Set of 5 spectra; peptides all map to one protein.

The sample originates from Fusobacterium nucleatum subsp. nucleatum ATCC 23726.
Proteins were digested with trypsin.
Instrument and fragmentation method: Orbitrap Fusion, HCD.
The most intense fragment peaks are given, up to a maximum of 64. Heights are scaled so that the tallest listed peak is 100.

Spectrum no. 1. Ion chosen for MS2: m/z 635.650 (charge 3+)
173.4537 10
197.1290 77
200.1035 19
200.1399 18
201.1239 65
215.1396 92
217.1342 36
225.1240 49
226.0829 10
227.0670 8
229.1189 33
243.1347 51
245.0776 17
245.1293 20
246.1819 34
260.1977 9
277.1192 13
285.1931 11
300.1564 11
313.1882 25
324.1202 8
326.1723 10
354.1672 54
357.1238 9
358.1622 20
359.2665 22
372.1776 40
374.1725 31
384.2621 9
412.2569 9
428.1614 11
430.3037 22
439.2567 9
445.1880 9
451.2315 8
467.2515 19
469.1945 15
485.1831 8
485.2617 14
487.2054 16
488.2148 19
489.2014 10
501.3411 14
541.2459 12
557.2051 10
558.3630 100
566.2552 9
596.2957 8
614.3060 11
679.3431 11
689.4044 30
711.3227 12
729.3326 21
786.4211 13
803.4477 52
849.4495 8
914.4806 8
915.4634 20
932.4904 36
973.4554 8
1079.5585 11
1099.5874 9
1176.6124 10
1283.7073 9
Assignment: EIELEDPFENMGAALVK [99%]
Explained peaks: 200.1035 (int. GAA); 215.1396 (a2); 217.1342 (int. PF-28); 225.1240 (b2-18); 227.0670 (int. ED-18); 243.1347 (b2); 245.0776 (int. ED); 245.1293 (int. PF); 246.1819 (y2); 277.1192 (int. FE); 313.1882 (int. GAAL); 354.1672 (b3-18); 358.1622 (int. LED); 359.2665 (y3); 372.1776 (b3); 374.1725 (int. PFE); 430.3037 (y4); 467.2515 (b4-18); 485.2617 (b4); 487.2054 (int. ELED); 488.2148 (int. PFEN); 489.2014 (int. EDPF); 501.3411 (y5); 558.3630 (y6); 596.2957 (b5-18); 614.3060 (b5); 689.4044 (y7); 711.3227 (b6-18); 729.3326 (b6); 786.4211 (y8-17); 803.4477 (y8); 914.4806 (y9-18); 915.4634 (y9-17); 932.4904 (y9); 973.4554 (b8); 1079.5585 (y10); 1176.6124 (y11)

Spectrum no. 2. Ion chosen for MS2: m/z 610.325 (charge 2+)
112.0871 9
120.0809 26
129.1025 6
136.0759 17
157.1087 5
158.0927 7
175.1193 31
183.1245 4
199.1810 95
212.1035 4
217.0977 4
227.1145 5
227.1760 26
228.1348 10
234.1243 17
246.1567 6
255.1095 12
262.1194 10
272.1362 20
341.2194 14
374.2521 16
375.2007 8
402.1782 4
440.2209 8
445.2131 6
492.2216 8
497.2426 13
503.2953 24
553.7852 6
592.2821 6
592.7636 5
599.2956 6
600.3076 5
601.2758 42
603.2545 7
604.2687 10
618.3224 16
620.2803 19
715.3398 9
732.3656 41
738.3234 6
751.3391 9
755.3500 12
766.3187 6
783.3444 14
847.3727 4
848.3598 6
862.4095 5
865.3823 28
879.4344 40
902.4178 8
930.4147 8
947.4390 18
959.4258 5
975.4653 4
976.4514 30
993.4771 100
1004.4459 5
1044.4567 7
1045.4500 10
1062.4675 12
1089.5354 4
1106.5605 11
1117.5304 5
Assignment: IINFNDEARK [99%]
Explained peaks: 112.0871 (R-17 immonium); 120.0809 (F immonium); 129.1025 (y1-18); 199.1810 (a2); 227.1760 (b2); 228.1348 (int. IN); 234.1243 (int. NF-28); 262.1194 (int. NF); 341.2194 (b3); 374.2521 (y3); 375.2007 (int. INF); 440.2209 (y7^2+); 497.2426 (y8^2+); 503.2953 (y4); 553.7852 (y9^2+); 600.3076 (y5-18); 618.3224 (y5); 715.3398 (y6-17); 732.3656 (y6); 862.4095 (y7-17); 879.4344 (y7); 975.4653 (y8-18); 976.4514 (y8-17); 993.4771 (y8); 1089.5354 (y9-17); 1106.5605 (y9)
Apparently also in the isolation window: RDGYQYFNR [z=2] - 175.1193 (y1); 272.1362 (b2); 492.2216 (b4); 599.2956 (y4); 620.2803 (b5); 783.3444 (b6); 930.4147 (b7); 947.4390 (y7); 1044.4567 (b8); 1062.4675 (y8)

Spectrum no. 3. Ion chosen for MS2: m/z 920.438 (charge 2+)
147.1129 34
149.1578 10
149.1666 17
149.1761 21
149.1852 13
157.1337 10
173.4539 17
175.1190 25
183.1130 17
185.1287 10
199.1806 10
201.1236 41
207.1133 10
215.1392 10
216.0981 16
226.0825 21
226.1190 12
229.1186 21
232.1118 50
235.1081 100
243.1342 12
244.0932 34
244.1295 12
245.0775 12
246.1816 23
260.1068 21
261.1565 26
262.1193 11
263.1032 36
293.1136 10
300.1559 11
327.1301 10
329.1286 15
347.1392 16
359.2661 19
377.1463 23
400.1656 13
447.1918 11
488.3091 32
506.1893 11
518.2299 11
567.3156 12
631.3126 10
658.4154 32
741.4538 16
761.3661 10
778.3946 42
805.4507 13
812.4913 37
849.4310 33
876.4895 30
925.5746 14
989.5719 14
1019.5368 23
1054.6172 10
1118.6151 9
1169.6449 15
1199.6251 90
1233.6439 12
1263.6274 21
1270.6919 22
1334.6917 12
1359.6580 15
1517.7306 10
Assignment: DFNETDEIAM[+15.9949]GIEIVK [99%]
Explained peaks: 147.1129 (y1); 235.1081 (a2); 246.1816 (y2); 263.1032 (b2); 300.1559 (int. GIE); 359.2661 (y3); 377.1463 (b3); 447.1918 (int. M[+15.9949]GIE); 488.3091 (y4); 506.1893 (b4); 658.4154 (y6); 741.4538 (y7-64); 805.4507 (y7); 812.4913 (y8-64); 876.4895 (y8); 925.5746 (y9-64); 989.5719 (y9); 1054.6172 (y10-64); 1118.6151 (y10); 1169.6449 (y11-64); 1233.6439 (y11); 1270.6919 (y12-64); 1334.6917 (y12)
Apparently also in the isolation window: C[+57.0215]VSAC[+57.0215]PM[+15.9949]GLAPLMFDR [z=2] - 175.1190 (y1); 260.1068 (b2); 347.1392 (b3); 778.3946 (y6); 849.4310 (y7); 1019.5368 (y9); 1263.6274 (y11)

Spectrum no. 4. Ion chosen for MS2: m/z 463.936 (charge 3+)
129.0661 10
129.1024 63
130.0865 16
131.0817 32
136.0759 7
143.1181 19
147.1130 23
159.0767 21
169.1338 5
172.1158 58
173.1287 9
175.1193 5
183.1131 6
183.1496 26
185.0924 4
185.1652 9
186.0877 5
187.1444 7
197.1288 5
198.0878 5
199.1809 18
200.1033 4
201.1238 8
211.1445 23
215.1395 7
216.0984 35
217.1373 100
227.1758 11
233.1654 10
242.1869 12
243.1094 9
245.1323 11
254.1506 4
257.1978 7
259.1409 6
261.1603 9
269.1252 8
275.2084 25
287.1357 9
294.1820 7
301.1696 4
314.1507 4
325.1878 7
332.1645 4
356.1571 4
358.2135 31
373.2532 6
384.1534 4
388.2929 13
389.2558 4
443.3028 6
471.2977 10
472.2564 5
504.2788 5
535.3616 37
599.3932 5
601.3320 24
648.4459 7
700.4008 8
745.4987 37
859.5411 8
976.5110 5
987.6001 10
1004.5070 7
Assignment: MLSAGANPIFLKK [99%]
Explained peaks: 129.1024 (y1-18); 130.0865 (y1-17); 147.1130 (y1); 198.0878 (int. SAG-18); 200.1033 (int. AGA); 216.0984 (int. SAG); 217.1373 (a2); 243.1094 (int. GAN); 245.1323 (b2); 257.1978 (y2-18); 275.2084 (y2); 287.1357 (int. SAGA); 314.1507 (b3-18); 325.1878 (int. NPI); 332.1645 (b3); 358.2135 (int. PIF); 373.2532 (y6^2+); 388.2929 (y3); 389.2558 (int. FLK); 471.2977 (int. PIFL); 472.2564 (int. NPIF); 535.3616 (y4); 599.3932 (int. PIFLK); 648.4459 (y5); 745.4987 (y6); 859.5411 (y7); 987.6001 (y9)

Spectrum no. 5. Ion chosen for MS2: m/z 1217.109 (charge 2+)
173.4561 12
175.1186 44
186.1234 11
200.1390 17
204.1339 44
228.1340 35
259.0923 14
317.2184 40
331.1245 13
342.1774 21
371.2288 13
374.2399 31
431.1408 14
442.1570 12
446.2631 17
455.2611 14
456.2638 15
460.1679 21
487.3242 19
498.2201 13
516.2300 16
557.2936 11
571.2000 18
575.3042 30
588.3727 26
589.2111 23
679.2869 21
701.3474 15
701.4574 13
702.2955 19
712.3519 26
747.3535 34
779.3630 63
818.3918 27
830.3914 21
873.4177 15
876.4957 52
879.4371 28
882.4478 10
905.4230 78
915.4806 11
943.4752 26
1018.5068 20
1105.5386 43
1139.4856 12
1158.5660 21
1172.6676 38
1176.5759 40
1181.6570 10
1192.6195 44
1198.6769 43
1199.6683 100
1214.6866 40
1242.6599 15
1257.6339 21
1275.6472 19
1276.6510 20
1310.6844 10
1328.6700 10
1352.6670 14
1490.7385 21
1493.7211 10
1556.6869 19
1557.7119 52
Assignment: KIESNEEISQVASISAGDEEIGK [99%]
Explained peaks: 186.1234 (y2-18); 204.1339 (y2); 317.2184 (y3); 331.1245 (int. ESN); 371.2288 (b3); 431.1408 (int. GDEE); 446.2631 (y4); 460.1679 (int. ESNE); 557.2936 (y5-18); 575.3042 (y5); 701.3474 (b6); 747.3535 (y7); 818.3918 (y8); 830.3914 (b7); 905.4230 (y9); 915.4806 (a8); 943.4752 (b8); 1018.5068 (y10); 1105.5386 (y11); 1158.5660 (b10); 1176.5759 (y12); 1257.6339 (b11); 1275.6472 (y13); 1276.6510 (y13 13C); 1328.6700 (b12); 1490.7385 (y15)

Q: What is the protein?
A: Chaperonin GroEL (groEL, Q8R5X7).

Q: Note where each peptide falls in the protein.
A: IINFNDEARK (4-13), EIELEDPFENMGAALVK (58-74), MLSAGANPIFLKK (105-117), KIESNEEISQVASISAGDEEIGK (136-158), DFNETDEIAMGIEIVK (426-441).

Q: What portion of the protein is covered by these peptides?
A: They cover 15% of the protein, 79 of its 539 residues.